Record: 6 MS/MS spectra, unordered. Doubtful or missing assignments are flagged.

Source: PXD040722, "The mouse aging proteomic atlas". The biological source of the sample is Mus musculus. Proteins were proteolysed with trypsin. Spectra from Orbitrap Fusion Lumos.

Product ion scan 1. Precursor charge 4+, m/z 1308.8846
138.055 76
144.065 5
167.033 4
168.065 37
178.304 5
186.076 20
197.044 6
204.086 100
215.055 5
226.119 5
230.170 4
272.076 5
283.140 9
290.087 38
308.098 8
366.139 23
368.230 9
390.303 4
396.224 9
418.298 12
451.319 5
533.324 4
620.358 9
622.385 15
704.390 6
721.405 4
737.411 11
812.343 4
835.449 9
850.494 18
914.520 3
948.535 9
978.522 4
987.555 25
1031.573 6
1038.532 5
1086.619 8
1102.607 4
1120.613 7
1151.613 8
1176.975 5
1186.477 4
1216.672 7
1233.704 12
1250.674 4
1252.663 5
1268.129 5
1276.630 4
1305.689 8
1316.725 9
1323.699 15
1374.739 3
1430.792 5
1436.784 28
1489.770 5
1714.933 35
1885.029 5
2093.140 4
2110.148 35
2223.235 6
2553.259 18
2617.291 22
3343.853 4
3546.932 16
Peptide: unknown

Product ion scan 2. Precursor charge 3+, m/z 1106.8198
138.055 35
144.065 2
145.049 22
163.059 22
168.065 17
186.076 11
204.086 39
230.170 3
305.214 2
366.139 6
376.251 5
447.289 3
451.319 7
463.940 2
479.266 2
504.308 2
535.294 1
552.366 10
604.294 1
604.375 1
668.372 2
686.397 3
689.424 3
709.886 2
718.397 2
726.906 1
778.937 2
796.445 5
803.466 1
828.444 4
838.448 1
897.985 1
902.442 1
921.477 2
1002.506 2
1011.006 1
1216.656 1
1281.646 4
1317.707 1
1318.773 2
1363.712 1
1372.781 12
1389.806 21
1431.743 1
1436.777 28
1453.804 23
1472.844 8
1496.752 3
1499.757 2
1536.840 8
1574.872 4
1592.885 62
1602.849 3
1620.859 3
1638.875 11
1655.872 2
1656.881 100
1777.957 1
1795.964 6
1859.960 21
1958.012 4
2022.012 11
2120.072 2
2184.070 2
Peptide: [TMTpro]-AAGM[Oxidation]N[Glycan:HexNAc2Hex9]HTK[TMTpro] [0.90]
Fragment matches: {"y1": 451.319, "y2": 552.366, "y3": 689.424, "y4": 803.466, "b1": 376.251, "b2": 447.289, "b3": 504.308, "b6": 902.442, "b6-CH4SO": 838.448, "HexNAc fragment oxonium": 138.055, "HexNAc fragment oxonium": 144.065, "HexNAc-2H2O oxonium": 168.065, "HexNAc-H2O oxonium": 186.076, "HexNAc oxonium": 204.086, "HexHexNAc oxonium": 366.139, "Y0": 1453.804, "Y1": 1656.881, "Y2": 1859.960, "Y3": 2022.012, "Y4": 2184.070, "intact tag": 305.214}

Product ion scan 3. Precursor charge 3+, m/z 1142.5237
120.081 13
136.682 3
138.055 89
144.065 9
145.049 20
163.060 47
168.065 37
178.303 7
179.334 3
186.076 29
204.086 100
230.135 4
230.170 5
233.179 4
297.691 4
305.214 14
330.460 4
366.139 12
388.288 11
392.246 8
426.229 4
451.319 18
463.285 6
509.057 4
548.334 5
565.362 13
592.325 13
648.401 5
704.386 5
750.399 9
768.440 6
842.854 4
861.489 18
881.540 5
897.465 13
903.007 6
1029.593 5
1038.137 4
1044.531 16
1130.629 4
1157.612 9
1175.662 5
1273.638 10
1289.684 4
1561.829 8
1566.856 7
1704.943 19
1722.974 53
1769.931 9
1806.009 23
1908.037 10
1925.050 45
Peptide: [TMTpro]-SAEGTFFIN[Glycan:HexNAc2Hex8]K[TMTpro] isolated at M+1 [0.90]
Fragment matches: {"y1": 451.319, "y2": 565.362, "b1": 392.246, "b2": 463.285, "b3": 592.325, "b5": 750.399, "b6": 897.465, "b7": 1044.531, "b8": 1157.612, "y2-NH3": 548.334, "HexNAc fragment oxonium": 138.055, "HexNAc fragment oxonium": 144.065, "HexNAc-2H2O oxonium": 168.065, "HexNAc-H2O oxonium": 186.076, "HexNAc oxonium": 204.086, "HexHexNAc oxonium": 366.139, "Y0(2+)": 861.489, "Y1": 1925.050, "immonium F": 120.081, "intact tag": 305.214}

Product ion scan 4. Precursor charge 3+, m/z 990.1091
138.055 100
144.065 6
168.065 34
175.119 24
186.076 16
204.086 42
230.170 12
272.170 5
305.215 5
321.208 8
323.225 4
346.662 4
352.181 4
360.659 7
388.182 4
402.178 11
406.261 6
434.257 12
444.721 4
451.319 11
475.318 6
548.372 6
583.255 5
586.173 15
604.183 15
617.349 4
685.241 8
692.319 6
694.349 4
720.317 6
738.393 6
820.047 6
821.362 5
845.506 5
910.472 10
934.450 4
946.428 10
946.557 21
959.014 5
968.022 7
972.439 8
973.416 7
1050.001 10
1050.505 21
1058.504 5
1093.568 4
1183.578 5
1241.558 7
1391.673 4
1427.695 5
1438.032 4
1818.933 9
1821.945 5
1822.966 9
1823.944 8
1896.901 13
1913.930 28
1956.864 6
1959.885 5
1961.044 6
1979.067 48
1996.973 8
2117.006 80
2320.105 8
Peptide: [+304.2071]-EC[+45.9877]HTIQN[+1054.3700]YTLWR [0.90]
Fragment matches: {"y1": 175.119, "y5": 738.393, "y8": 1093.568, "b1": 434.257, "b2": 583.255, "b3": 720.317, "b3(2+)": 360.659, "b4": 821.362, "b5": 934.450, "b4-H2O(2+)": 402.178, "a1": 406.261, "a3": 692.319, "HexNAc fragment oxonium": 138.055, "HexNAc fragment oxonium": 144.065, "HexNAc-2H2O oxonium": 168.065, "HexNAc-H2O oxonium": 186.076, "HexNAc oxonium": 204.086, "Y0": 1913.930, "Y1": 2117.006, "Y2": 2320.105, "intact tag": 305.215}

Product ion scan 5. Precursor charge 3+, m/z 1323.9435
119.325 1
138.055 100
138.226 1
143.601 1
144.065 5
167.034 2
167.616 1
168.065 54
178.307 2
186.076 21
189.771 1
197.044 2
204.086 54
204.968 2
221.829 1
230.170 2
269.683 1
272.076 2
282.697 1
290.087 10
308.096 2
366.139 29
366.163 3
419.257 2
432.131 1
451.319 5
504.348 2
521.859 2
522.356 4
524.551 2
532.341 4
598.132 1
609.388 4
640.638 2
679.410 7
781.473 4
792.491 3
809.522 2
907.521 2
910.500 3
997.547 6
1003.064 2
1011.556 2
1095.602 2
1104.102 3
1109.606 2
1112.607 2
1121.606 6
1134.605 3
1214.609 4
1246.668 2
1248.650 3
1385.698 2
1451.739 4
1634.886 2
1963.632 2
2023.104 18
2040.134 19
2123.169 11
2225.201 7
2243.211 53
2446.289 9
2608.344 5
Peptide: [TMTpro]-NLFLN[Glycan:HexNAc4Hex5NeuGc1]HSETASAK[TMTpro] [0.90]
Fragment matches: {"y1": 451.319, "y2": 522.356, "y3": 609.388, "y5": 781.473, "y7": 997.547, "y8": 1134.605, "y9": 1248.650, "b1": 419.257, "b2": 532.341, "b3": 679.410, "b4": 792.491, "b7-H2O": 1112.607, "a2": 504.348, "HexNAc fragment oxonium": 138.055, "HexNAc fragment oxonium": 144.065, "HexNAc-2H2O oxonium": 168.065, "HexNAc-H2O oxonium": 186.076, "HexNAc oxonium": 204.086, "NeuGc-H2O oxonium": 290.087, "NeuGc oxonium": 308.096, "HexHexNAc oxonium": 366.139, "Y4(2+)": 1385.698, "Y0": 2040.134, "Y1": 2243.211, "Y2": 2446.289, "Y3": 2608.344}

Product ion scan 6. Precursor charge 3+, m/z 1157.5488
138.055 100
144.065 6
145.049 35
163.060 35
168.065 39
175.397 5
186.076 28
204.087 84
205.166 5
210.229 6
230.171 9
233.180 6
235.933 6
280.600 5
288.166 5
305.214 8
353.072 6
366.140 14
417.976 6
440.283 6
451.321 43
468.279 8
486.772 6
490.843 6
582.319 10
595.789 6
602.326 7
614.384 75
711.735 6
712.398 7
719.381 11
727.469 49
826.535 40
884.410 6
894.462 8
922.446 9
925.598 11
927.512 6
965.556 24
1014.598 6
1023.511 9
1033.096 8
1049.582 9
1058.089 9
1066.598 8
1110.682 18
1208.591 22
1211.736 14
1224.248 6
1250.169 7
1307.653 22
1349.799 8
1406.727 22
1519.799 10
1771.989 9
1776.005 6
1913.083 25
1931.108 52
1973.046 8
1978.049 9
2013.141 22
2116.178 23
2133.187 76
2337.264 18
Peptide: [TMTpro]-YN[Glycan:HexNAc2Hex7]HTGQVVIYK[TMTpro] [0.90]
Fragment matches: {"y1": 451.321, "y2": 614.384, "y3": 727.469, "y4": 826.535, "y5": 925.598, "y7": 1110.682, "y8": 1211.736, "b1": 468.279, "b2": 582.319, "b3": 719.381, "b8(2+)": 602.326, "a1": 440.283, "HexNAc fragment oxonium": 138.055, "HexNAc fragment oxonium": 144.065, "HexNAc-2H2O oxonium": 168.065, "HexNAc-H2O oxonium": 186.076, "HexNAc oxonium": 204.087, "HexHexNAc oxonium": 366.140, "Y1(3+)": 711.735, "Y0(2+)": 965.556, "Y1": 2133.187, "intact tag": 305.214}